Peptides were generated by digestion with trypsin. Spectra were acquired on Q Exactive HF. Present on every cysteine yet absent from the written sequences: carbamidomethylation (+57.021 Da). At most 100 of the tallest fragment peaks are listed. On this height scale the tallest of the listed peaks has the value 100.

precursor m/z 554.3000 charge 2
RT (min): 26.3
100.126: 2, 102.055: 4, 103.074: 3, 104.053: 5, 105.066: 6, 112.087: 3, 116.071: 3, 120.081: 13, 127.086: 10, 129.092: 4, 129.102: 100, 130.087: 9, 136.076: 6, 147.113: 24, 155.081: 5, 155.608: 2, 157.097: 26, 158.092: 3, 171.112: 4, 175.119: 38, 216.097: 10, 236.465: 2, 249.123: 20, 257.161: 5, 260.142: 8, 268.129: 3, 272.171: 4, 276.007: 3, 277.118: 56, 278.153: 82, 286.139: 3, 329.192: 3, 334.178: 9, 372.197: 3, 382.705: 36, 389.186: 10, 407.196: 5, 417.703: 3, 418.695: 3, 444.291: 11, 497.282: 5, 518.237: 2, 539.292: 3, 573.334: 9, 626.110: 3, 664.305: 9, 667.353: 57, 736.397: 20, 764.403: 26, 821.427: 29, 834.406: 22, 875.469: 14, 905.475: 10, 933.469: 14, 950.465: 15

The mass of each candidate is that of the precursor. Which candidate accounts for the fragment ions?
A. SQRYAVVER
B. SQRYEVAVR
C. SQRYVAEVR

B (SQRYEVAVR). b and y ions matched: 6 for A, 10 for B and 8 for C.

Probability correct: 99%
Fragment ions: E immonium 102.055, R-NH3 immonium 112.087, Y immonium 136.076, y1-NH3 158.092, y1 175.119, b2 216.097, y2-NH3 257.161, b3 372.197, b7 2+ 417.703, y4 444.291, b4-NH3 518.237, y5 573.334, b5 664.305, y6 736.397, b7 834.406, y7-NH3 875.469, a8 905.475, b8 933.469